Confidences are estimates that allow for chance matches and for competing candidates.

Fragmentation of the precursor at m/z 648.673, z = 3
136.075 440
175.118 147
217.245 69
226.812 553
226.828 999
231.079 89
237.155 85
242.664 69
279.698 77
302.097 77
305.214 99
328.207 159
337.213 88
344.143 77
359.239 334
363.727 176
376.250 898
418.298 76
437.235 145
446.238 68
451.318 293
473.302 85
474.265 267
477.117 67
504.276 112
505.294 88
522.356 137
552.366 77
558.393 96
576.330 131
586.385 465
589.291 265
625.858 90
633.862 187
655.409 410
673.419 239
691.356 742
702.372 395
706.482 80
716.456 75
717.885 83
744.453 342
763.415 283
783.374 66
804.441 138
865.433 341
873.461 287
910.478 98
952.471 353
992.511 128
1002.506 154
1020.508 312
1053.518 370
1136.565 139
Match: [TMTpro]-APISAM[Oxidation]TSYIDDALR - firm
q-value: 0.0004
Precursor neutral mass: 1942.997 Da
Identified fragments: 175.118 (y1); 359.239 (y3); 474.265 (y4); 589.291 (y5); 702.372 (y6); 865.433 (y7); 952.471 (y8); 1053.518 (y9); 376.250 (b1); 473.302 (b2); 586.385 (b3); 673.419 (b4); 744.453 (b5); 655.409 (b4-H2O); 558.393 (a3); 716.456 (a5); 302.097 (int. DDA); 344.143 (int. IDD); 136.075 (immonium Y); 305.214 (intact tag)

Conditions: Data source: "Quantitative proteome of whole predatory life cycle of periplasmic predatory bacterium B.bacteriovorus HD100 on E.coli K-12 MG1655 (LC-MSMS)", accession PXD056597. organism=Bdellovibrio bacteriovorus HD100. Conditions of this sample: strain: HD100 and K-12 MG1655; material: cell pellet; genotype: wild type; medium: Ca/HEPES buffer. Proteins were cut into peptides with trypsin. Acquisition was done on Orbitrap Fusion Lumos.